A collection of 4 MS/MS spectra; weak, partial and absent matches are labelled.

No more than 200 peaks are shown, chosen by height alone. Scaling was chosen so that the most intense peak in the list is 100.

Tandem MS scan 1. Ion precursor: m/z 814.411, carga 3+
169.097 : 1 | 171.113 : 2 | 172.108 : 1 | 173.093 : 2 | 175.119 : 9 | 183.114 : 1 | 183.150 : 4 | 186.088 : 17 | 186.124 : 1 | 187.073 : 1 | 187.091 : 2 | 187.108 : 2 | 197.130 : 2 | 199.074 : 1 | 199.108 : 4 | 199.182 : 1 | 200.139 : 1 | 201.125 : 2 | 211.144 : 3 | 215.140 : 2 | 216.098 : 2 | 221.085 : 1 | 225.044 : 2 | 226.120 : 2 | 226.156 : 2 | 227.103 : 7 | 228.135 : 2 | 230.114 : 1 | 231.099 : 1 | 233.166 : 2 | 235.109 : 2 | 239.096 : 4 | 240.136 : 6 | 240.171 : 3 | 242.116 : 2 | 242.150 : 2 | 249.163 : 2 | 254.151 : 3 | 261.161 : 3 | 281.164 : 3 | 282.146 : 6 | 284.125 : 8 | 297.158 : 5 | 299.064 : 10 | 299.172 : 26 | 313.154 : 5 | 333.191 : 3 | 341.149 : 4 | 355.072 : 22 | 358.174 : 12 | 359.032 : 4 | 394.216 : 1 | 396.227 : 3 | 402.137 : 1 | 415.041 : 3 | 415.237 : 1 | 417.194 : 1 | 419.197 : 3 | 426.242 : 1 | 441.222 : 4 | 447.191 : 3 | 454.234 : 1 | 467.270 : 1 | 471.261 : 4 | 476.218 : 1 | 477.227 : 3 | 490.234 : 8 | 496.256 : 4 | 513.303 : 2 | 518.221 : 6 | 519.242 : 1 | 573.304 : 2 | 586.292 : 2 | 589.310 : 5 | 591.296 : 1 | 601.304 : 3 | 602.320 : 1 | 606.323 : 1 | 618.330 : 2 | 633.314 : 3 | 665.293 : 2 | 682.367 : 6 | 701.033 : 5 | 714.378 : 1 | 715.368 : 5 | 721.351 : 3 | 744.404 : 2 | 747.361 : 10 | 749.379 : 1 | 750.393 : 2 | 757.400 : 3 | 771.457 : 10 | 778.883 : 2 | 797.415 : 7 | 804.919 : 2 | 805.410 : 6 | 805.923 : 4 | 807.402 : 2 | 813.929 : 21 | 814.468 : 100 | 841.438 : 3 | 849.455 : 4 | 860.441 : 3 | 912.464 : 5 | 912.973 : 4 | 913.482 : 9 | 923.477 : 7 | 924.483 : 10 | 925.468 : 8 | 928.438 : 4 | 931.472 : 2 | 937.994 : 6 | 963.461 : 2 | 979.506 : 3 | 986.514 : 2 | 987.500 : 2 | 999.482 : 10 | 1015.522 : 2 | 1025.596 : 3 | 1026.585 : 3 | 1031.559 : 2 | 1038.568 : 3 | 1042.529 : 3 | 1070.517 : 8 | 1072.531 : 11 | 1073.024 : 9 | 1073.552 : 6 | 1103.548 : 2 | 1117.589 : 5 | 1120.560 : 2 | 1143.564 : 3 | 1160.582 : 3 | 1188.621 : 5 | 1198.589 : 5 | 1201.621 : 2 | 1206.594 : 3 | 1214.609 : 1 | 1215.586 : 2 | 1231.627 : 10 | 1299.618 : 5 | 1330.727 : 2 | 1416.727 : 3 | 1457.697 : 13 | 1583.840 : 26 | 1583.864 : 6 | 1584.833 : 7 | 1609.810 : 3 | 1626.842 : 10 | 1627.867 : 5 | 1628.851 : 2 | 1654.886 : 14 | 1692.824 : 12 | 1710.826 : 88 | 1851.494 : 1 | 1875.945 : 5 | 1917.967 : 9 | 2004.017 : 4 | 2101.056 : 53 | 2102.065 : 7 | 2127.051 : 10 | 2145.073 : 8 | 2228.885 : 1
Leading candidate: no confident match

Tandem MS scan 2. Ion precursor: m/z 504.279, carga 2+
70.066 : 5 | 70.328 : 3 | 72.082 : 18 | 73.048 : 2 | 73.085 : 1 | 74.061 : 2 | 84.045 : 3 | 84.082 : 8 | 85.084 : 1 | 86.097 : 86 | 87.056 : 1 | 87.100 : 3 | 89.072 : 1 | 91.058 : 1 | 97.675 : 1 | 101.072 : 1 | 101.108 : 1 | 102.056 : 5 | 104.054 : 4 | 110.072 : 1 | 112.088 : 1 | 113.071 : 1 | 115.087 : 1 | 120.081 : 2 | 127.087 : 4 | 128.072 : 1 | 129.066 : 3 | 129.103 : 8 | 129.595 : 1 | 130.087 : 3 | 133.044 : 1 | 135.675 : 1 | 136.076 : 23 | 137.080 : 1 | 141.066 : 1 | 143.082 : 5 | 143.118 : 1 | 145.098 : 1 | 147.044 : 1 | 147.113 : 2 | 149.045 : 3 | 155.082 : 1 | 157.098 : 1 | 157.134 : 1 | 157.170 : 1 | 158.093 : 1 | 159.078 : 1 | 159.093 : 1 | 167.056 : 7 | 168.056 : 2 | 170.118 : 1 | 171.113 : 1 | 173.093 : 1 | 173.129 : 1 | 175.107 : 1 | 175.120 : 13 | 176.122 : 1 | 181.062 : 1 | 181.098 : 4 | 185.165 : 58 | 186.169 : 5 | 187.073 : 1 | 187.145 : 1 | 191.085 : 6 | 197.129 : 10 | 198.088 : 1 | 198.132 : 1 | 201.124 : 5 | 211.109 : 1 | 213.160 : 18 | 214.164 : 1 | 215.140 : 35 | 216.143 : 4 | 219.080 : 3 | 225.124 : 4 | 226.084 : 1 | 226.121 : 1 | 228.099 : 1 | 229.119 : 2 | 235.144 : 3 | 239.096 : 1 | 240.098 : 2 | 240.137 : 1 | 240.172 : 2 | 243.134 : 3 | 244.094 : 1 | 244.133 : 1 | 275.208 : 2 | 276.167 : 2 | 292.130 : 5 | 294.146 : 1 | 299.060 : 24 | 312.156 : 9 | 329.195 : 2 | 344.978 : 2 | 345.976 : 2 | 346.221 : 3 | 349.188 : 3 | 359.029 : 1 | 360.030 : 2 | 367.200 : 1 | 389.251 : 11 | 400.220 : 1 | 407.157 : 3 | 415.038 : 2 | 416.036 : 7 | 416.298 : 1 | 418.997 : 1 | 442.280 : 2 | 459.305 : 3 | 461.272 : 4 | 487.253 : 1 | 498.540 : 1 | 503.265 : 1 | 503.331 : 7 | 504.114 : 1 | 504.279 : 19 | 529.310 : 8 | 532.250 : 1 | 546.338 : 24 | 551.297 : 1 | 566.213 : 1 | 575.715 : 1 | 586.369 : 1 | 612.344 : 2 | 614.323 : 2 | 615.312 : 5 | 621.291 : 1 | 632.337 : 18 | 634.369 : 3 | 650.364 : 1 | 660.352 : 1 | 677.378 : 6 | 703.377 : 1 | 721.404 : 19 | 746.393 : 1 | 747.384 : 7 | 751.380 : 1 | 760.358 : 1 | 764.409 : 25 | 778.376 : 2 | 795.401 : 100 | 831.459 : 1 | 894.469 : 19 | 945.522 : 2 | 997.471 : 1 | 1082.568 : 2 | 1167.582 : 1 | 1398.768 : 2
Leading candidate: IVYQDLTR (confidence 0.95)
Explained peaks: 175.12 -> y1; 276.17 -> y2; 389.25 -> y3; 632.34 -> y5; 795.40 -> y6; 894.47 -> y7; 213.16 -> b2; 158.09 -> y1-NH3; 244.13 -> y4-NH3^2; 614.32 -> y5-H2O; 615.31 -> y5-NH3; 778.38 -> y6-NH3; 487.25 -> b4-NH3; 185.17 -> a2; 504.28 -> precursor^2; 187.15 -> int. LT-CO; 197.13 -> int. LT-H2O; 201.12 -> int. DL-CO; 215.14 -> int. LT; 229.12 -> int. DL; 244.09 -> int. QD; 292.13 -> int. YQ; 407.16 -> int. YQD; 72.08 -> Imm-V; 74.06 -> Imm-T; 84.05 -> Imm-Q-NH3; 86.10 -> Imm-L/I; 101.07 -> Imm-Q; 112.09 -> Imm-R-NH3; 136.08 -> Imm-Y; 73.09 -> Imm-V M+1; 87.10 -> Imm-L/I M+1; 137.08 -> Imm-Y M+1; 176.12 -> y1 M+1; 186.17 -> a2 M+1; 198.13 -> int. LT-H2O M+1; 214.16 -> b2 M+1; 216.14 -> int. LT M+1

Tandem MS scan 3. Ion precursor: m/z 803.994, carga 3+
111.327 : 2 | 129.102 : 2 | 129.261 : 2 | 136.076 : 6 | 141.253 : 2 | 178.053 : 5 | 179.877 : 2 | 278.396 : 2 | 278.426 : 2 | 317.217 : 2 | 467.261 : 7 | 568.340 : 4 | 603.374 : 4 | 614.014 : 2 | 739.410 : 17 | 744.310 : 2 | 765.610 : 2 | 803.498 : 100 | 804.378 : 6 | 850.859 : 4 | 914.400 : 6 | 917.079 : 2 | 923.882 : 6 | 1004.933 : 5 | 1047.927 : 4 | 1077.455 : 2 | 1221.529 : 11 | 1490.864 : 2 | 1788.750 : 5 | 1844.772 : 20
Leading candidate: no peptide assigned

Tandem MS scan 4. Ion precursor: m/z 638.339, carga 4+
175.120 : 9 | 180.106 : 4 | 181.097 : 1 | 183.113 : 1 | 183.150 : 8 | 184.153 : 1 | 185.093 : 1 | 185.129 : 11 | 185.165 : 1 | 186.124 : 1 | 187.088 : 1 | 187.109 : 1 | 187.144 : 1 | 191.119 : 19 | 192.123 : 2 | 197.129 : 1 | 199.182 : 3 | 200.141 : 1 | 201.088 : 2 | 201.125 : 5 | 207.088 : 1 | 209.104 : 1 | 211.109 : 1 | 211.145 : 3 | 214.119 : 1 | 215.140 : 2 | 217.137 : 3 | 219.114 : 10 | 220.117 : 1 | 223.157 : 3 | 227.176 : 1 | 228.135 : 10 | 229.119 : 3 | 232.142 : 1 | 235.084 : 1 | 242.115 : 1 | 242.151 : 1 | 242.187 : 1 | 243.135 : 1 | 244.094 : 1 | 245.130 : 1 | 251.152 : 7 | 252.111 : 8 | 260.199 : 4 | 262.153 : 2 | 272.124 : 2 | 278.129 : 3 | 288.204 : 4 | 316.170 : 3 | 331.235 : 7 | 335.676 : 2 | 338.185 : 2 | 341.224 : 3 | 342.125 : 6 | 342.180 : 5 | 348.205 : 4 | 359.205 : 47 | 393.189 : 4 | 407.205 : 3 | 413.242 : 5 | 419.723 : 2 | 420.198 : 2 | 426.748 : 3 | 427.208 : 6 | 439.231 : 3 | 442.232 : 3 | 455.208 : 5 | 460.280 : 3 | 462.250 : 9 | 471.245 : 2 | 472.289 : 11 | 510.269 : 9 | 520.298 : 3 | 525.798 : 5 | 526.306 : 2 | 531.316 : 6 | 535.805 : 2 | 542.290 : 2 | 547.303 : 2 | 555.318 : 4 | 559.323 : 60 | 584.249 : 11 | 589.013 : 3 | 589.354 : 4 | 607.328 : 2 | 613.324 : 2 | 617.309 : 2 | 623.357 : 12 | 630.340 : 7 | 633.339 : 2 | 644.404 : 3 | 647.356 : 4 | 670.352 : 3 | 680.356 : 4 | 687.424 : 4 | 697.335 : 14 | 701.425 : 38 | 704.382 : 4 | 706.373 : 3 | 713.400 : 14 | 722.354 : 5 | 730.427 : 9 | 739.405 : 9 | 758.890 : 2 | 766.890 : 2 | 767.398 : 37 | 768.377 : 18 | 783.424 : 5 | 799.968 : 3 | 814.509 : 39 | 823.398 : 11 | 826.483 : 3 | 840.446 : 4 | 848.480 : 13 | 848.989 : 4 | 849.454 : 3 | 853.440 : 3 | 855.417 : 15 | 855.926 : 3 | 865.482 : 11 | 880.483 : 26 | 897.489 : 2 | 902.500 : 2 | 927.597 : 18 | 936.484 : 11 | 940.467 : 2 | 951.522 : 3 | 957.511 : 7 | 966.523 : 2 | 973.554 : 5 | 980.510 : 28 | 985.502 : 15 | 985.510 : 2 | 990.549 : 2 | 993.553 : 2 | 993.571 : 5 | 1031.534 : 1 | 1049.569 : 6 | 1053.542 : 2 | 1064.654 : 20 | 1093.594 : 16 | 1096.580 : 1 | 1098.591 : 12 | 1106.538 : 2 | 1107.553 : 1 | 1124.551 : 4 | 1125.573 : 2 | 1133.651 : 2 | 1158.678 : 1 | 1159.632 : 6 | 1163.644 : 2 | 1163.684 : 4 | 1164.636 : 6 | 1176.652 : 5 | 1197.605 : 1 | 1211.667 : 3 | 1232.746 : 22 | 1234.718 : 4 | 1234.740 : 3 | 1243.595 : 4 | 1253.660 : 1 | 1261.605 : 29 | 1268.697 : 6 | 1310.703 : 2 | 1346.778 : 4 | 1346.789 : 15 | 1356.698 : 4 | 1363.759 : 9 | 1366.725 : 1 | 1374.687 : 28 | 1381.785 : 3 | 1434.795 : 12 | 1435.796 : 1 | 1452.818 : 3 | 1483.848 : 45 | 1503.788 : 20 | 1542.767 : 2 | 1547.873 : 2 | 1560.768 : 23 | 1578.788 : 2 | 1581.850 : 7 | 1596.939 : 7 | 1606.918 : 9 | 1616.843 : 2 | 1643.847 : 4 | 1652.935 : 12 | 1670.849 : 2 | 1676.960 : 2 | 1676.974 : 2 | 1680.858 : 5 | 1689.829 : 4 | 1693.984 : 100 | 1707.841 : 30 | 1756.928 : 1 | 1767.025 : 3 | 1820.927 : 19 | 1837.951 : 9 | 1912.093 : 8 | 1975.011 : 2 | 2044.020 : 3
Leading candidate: none found

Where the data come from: The sample under study is from Enterobacter cloacae. The enzyme used for digestion was trypsin. Spectra were acquired on Q Exactive Plus. Processing: isotope clusters collapsed and converted to charge 1; other peaks left as measured.